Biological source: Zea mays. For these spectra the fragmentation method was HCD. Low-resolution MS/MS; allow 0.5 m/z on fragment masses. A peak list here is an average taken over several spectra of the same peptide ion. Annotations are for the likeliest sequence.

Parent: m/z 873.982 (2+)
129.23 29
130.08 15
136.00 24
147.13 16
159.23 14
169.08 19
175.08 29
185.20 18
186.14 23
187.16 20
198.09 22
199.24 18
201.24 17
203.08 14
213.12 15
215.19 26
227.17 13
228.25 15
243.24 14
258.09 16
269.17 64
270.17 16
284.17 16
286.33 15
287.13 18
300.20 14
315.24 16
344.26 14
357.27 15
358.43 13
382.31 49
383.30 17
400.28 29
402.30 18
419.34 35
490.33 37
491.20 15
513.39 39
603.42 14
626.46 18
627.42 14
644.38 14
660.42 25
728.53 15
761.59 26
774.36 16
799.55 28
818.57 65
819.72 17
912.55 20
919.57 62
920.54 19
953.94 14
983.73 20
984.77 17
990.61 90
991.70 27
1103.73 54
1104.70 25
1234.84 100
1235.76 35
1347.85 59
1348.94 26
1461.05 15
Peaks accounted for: b2-NH3 (169.08), y1 (175.08), b2 (186.14), b3-H2O (269.17), b3 (287.13), b4-H2O (382.31), b4 (400.28), y3-NH3 (402.30), y3 (419.34), y4 (490.33), y4 13C (491.20), b5 (513.39), y5 (603.42), b6-H2O (626.46), b6 (644.38), y6 (660.42), y7 (761.59), y8 (818.57), y8 13C (819.72), b9-NH3 (912.55), y9 (919.57), y9 13C (920.54), y10 (990.61), y10 13C (991.70), y11 (1103.73), y11 13C (1104.70), y12 (1234.84), y12 13C (1235.76), y13 (1347.85), y13 13C (1348.94), y14 (1461.05)
Candidate sequences: {"NATIIMLATGTGIAPFR": "99%"}
Modified residues: none
Calculated monoisotopic mass: 1745.9498 Da
Matched intensity: 66%